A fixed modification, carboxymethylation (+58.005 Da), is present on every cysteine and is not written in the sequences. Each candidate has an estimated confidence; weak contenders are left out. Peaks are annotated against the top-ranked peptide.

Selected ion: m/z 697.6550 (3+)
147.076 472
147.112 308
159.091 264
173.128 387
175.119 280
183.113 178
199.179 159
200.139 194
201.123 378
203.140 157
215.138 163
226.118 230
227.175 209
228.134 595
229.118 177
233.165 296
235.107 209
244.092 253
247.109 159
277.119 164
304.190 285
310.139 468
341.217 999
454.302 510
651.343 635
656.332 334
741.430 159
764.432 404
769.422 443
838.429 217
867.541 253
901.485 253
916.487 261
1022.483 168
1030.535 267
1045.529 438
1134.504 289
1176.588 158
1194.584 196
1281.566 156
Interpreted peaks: 147.076 y1 | 310.139 y2 | 656.332 b5 | 769.422 b6 | 916.487 b7 | 1045.529 b8 | 741.430 a6
Shortlist:
1. ERLEQLFEMADQYQYQ | 90%
PTMs: none | Intensity explained: 21% | Backbone bonds with an ion: 6 of 15 | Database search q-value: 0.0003 | Organism: Callithrix jacchus | Measured neutral mass: 2089.943 Da | Peptide ends: one end was not made by the enzyme | Order not fixed by the main ion series: E1-Q5, M9-Q14

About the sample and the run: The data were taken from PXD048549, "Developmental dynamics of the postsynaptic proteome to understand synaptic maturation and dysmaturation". Species in the dataset: Callithrix jacchus and Mus musculus. Sample details: health: normal; time: adult; extract: postsynaptic density fraction. Protease used: trypsin. The instrument was Q Exactive HF-X, and the fragmentation method was HCD.